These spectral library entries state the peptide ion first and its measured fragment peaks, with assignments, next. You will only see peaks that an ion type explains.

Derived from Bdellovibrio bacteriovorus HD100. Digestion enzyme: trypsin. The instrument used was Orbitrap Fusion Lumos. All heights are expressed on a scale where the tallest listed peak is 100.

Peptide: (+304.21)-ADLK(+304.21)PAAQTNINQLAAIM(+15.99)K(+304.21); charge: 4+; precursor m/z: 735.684
216.098 2 int(TN)
228.135 3 int(NI)
243.109 6 int(NQ)
267.683 4 y2-CH4SO^2
299.681 5 y2^2
305.215 6 whole tag
356.194 5 int(INQ)
356.224 11 y3^2
368.192 5 int(PAAQ)
376.252 2 b1
391.742 2 y4^2
451.319 29 y1
469.242 2 int(PAAQT)
491.279 7 b2
518.835 100 b4^2
534.357 25 y2-CH4SO
598.354 38 y2
602.881 23 b6^2
638.398 31 b7^2
647.441 11 y3-CH4SO
702.428 32 b8^2
711.439 16 y3
718.478 12 y4-CH4SO
752.951 15 b9^2
782.475 15 y4
789.515 10 y5-CH4SO
800.966 5 b10-H2O^2
809.973 54 b10^2
853.513 15 y5
866.515 27 b11^2
915.029 3 b12-NH3^2
923.536 24 b12^2
966.603 3 y6
979.060 4 b13-NH3^2
987.567 17 b13^2
1035.604 2 b14-NH3^2
1036.665 7 b4
1044.112 3 b14^2
1079.636 3 b15^2
Chance of being right: 0.99

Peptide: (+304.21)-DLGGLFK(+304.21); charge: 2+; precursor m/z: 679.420
305.214 27 whole tag
420.241 79 b1
451.319 100 y1
505.330 12 a2
533.325 32 b2
590.346 21 b3
598.387 45 y2
619.374 3 a4
647.367 41 b4
670.413 10 precursor-H2O^2
711.474 9 y3
732.458 21 a5
760.451 66 b5
768.492 21 y4
825.514 46 y5
879.530 8 a6
907.519 50 b6
938.599 52 y6
Chance of being right: 0.99

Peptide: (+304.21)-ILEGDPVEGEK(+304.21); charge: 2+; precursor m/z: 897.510
305.214 30 whole tag
390.302 38 a1
418.297 83 b1
451.318 41 y1
503.383 7 a2
531.382 23 b2
580.361 8 y2
632.432 7 a3
637.382 50 y3
660.423 36 b3
717.442 11 b4
748.417 7 y4-H2O
766.425 28 y4
832.471 98 b5
962.545 100 y6
1028.597 13 b7
1134.592 14 y8
1157.633 11 b8
1376.712 15 y10
Chance of being right: 0.99